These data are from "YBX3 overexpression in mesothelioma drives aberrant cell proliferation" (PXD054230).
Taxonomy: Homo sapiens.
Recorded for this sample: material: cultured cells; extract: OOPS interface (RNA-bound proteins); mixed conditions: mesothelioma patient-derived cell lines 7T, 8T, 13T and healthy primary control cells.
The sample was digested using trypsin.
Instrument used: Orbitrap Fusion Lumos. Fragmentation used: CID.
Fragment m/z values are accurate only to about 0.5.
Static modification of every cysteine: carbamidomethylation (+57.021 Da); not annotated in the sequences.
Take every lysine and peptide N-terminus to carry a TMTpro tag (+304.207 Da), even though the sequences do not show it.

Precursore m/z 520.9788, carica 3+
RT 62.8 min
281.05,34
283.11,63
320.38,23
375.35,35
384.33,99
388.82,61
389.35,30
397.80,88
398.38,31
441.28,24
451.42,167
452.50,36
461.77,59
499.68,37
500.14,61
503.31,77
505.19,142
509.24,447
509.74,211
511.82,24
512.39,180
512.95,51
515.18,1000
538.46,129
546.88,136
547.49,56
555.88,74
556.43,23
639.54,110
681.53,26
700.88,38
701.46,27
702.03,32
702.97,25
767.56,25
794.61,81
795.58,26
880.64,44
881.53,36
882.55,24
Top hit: FQTLQTSK (prob. 0.99)
PTMs: only the fixed ones | Monoisotopic mass: 1559.9168 Da | Mass error: -1.5 ppm | Bond coverage: 5 of 7 | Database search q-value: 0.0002 | Protein's organism: Homo sapiens | Neutral mass: 1559.915 Da | Order not fixed by the main ion series: F1-T3
Peak assignments:
320.38 → y3++
384.33 → y4++
397.80 → b4++
451.42 → y1
512.39 → b6++
515.18 → prec-H2O+++
538.46 → y2
546.88 → b7-H2O++ or y7-NH3++
639.54 → y3
681.53 → b3
767.56 → y4
794.61 → b4
795.58 → b4 isotope
880.64 → y5